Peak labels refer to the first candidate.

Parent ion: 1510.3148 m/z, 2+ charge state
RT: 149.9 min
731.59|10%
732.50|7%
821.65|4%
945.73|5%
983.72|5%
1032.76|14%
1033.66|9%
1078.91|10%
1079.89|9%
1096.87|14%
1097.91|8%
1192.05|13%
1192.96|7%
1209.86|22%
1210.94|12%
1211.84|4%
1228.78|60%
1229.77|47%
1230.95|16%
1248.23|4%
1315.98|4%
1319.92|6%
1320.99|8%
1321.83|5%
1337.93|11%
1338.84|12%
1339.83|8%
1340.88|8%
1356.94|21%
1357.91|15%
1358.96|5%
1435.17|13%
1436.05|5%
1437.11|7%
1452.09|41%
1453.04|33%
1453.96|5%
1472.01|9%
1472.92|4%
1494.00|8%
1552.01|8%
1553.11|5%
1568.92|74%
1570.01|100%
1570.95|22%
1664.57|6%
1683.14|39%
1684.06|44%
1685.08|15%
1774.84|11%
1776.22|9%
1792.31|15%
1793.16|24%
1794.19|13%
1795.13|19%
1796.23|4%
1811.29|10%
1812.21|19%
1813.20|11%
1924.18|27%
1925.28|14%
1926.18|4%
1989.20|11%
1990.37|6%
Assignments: 731.59 -> y6 | 945.73 -> y8 | 1032.76 -> y9 | 1228.78 -> y11 | 1356.94 -> y12 | 1472.01 -> y13 | 1568.92 -> y14 | 1683.14 -> y15 | 1811.29 -> y16 | 1924.18 -> y17 | 983.72 -> b9 | 1096.87 -> b10 | 1209.86 -> b11 | 1337.93 -> b12 | 1452.09 -> b13 | 1792.31 -> b16 | 1338.84 -> y12-18 | 1552.01 -> y14-17 | 1793.16 -> y16-18 | 1078.91 -> b10-18 | 1192.05 -> b11-18 | 1319.92 -> b12-18 | 1320.99 -> b12-17 | 1033.66 -> y9 isotope | 1097.91 -> b10 isotope | 1210.94 -> b11 isotope | 1229.77 -> y11 isotope | 1321.83 -> b12-17 isotope | 1357.91 -> y12 isotope | 1453.04 -> b13 isotope | 1472.92 -> y13 isotope | 1553.11 -> y14-17 isotope | 1684.06 -> y15 isotope | 1794.19 -> y16-18 isotope | 1925.28 -> y17 isotope
Top candidate: SQLLTAIQQLIQNPDQPVSTINLVDDR (90%)
Monoisotopic mass: 3018.5986 Da
Precursor error: +5.5 ppm
Bond coverage: 11 of 26
Residues whose order the peaks leave open: S1-Q9, P17-V18, T20-I21, N22-R27

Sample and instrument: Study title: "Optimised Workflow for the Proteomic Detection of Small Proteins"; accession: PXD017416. In terms of species, the sample is from Bacillus subtilis subsp. subtilis str. 168. Proteolysis was carried out with trypsin. How were the ions fragmented? By CID. Fragment m/z values are accurate only to about 0.5.